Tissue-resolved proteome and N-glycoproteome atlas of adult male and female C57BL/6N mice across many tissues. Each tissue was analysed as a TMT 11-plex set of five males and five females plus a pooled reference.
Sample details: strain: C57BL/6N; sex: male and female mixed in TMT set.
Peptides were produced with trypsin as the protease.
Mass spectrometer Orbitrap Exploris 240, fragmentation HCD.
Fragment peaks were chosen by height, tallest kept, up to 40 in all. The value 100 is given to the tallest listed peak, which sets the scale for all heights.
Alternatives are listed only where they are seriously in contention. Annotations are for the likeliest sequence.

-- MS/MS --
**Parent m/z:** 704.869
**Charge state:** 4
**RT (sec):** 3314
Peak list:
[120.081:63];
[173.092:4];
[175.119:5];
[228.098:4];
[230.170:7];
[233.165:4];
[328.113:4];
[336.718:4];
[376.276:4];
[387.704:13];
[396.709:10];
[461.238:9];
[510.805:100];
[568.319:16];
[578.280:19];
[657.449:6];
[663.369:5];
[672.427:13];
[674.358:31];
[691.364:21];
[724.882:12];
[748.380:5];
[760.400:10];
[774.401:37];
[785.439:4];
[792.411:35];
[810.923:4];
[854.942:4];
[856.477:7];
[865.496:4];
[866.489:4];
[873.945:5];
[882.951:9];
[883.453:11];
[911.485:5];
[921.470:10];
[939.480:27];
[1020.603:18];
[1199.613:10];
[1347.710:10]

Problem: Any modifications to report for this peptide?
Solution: Yes. What should be reported: a TMT 6/10/11-plex tag on the N-terminus, carbamidomethylation on C2 and a TMT 6/10/11-plex tag on K20.

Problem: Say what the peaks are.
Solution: 175.119 y1 +R, 1020.603 y6, 510.805 y6++, 568.319 y7++ +D, 1347.710 y9 +PD, 674.358 y9++, 724.882 y10++ +T, 760.400 y11++ +A, 810.923 y12++ +T, 882.951 y14++ +GS, 578.280 b3 +[TMT6plex]-SC[Carbamidomethyl]T, 691.364 b4 +L, 792.411 b5 +T, 939.480 b6 +F, 873.945 y14-H2O++, 774.401 b5-H2O, 921.470 b6-H2O, 663.369 a4, 911.485 a6, 173.092 int. TA, 328.113 int. PDD, 120.081 immonium F, 230.170 cleaved tag, 883.453 y14++ iso1

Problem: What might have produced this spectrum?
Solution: [TMT6plex]-SC[Carbamidomethyl]TLTFLGSTATPDDPYEVK[TMT6plex]R - very high, 99%

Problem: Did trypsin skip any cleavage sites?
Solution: No cut occurred after K20, so the count is 1.

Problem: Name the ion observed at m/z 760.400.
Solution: m/z 760.400 is y11++: the last 11 residues (ATPDDPYEVKR), charge 2+.

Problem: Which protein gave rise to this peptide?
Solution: N-acyl-aromatic-L-amino acid amidohydrolase (carboxylate-forming) (Acy3, Q91XE4), residues 72 to 92.